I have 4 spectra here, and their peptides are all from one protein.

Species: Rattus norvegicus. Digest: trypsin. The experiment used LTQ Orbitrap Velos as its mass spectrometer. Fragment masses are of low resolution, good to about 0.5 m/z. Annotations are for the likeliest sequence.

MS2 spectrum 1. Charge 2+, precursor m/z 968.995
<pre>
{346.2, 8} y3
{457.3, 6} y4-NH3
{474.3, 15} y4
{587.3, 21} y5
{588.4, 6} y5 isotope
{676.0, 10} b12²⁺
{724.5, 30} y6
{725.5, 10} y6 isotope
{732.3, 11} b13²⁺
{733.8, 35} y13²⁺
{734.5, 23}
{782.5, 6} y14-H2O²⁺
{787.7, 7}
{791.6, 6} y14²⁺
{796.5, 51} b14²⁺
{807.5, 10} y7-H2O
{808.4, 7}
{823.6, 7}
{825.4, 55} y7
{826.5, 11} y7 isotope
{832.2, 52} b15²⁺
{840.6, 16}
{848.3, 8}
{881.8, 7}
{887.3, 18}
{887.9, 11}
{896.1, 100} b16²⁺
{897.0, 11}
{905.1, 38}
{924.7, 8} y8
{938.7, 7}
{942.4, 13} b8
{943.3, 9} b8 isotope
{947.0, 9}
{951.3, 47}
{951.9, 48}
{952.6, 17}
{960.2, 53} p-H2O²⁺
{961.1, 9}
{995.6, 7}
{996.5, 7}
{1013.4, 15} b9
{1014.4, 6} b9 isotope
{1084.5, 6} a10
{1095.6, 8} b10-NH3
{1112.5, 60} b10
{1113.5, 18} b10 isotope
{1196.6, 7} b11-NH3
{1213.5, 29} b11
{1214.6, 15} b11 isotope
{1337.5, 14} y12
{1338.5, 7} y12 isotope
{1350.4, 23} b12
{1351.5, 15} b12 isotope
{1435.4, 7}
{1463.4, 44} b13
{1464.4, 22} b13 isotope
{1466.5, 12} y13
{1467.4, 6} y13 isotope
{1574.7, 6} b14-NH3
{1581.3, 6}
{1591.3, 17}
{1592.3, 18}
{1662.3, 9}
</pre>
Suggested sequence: NQLDEGREAVTHLQAQK
Assignment confidence: 99%
Not ruled out: none close

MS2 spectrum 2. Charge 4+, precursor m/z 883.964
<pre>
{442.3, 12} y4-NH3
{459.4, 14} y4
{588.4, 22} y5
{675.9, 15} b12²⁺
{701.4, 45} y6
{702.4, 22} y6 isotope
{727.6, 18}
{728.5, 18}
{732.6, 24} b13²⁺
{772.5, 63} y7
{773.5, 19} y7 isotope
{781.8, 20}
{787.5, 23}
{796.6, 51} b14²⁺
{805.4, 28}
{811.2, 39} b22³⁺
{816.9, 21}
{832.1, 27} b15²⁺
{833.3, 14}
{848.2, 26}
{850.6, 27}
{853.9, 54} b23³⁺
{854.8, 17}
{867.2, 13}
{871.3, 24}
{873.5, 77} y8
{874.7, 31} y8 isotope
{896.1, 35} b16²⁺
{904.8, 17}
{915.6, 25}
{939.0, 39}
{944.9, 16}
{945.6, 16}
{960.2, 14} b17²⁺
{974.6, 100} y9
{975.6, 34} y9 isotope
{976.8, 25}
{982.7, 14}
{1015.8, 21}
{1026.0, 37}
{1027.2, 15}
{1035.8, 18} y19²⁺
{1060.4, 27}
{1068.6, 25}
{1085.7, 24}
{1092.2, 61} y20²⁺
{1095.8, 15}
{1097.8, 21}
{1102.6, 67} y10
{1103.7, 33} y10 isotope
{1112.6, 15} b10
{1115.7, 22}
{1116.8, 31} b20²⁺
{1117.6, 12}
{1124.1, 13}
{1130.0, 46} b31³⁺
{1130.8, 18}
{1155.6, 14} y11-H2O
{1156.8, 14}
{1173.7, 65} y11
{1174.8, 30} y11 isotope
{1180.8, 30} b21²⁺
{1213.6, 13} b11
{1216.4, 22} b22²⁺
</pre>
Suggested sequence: NQLDEGREAVTHLQAQKAELQAQTTALEQAIK
Assignment confidence: 99%
Not ruled out: none close

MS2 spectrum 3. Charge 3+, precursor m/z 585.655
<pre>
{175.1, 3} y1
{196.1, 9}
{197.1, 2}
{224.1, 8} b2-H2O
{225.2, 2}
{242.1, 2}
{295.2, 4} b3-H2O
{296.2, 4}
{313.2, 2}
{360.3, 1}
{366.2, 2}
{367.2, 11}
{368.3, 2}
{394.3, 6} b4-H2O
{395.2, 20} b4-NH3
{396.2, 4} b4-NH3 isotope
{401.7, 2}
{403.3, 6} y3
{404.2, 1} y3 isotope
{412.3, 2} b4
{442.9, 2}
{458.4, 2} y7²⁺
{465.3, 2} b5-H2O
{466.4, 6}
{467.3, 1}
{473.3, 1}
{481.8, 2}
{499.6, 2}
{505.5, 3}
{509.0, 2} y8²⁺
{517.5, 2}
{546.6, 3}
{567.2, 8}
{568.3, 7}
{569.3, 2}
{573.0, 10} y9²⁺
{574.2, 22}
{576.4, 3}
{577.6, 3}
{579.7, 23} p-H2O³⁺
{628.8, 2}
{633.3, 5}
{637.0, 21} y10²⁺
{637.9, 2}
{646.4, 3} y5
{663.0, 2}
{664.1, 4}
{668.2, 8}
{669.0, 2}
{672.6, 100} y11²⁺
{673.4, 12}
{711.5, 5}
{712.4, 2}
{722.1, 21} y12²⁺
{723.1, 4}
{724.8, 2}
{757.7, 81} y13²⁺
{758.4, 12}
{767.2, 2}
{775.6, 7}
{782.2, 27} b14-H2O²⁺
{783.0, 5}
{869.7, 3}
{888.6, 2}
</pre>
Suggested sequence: QLAVAQQTLRNELDR
Assignment confidence: 99%
Not ruled out: none close

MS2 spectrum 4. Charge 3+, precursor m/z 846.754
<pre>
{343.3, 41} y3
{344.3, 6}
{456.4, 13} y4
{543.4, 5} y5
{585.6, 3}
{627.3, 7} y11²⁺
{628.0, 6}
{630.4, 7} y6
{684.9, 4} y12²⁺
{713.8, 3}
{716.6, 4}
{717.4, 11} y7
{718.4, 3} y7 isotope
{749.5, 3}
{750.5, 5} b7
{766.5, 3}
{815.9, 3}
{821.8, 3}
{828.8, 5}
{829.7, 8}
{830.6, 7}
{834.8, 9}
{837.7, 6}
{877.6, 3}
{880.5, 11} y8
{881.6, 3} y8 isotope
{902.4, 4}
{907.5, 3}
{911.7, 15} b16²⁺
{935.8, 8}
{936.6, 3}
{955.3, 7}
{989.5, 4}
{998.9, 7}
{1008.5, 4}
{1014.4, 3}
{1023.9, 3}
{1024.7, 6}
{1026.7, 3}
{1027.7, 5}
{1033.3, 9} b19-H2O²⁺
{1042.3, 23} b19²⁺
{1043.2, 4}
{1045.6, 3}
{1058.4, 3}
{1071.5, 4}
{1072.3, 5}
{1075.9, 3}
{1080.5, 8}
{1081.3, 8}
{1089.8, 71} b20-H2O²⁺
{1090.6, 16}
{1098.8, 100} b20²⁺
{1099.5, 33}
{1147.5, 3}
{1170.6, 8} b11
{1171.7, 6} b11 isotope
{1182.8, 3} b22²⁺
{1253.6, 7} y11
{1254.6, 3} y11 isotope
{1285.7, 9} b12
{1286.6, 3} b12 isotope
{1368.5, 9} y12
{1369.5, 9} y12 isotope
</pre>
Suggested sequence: HILVTGESSFVDPEFYSSSIPAR
Assignment confidence: 99%
Not ruled out: none close

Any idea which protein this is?
Filensin (Bfsp1, Q02435).

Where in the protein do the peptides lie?
NQLDEGREAVTHLQAQK (216-232), NQLDEGREAVTHLQAQKAELQAQTTALEQAIK (216-247), QLAVAQQTLRNELDR (287-301), HILVTGESSFVDPEFYSSSIPAR (465-487).

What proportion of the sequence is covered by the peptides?
11%, that is 70 of 617 residues.